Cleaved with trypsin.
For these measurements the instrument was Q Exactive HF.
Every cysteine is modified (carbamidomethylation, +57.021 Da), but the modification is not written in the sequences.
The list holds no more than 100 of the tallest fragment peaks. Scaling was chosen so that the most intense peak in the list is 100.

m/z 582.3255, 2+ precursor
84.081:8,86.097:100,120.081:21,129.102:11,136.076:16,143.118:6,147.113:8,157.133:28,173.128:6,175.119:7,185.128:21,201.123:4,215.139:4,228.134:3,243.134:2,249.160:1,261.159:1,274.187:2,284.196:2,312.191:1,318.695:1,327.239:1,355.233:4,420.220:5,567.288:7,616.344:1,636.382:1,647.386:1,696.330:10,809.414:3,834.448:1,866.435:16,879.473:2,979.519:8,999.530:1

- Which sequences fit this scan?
  #1 AILGIEFGSTR - 99%

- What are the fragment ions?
  imm L/I (86.097) | imm F (120.081) | a_2 (157.133) | y_1 (175.119) | b_2 (185.128) | internal IE-CO (215.139) | internal IE (243.134) | internal ILG (284.196) | a_4 (327.239) | b_4 (355.233) | y_4 (420.220) | y_5 (567.288) | y_6 (696.330) | y_7 (809.414) | y_8 (866.435) | y_9 (979.519)

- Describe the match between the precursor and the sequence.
  The m/z should be 582.3246 in theory, so the error is +1.6 ppm.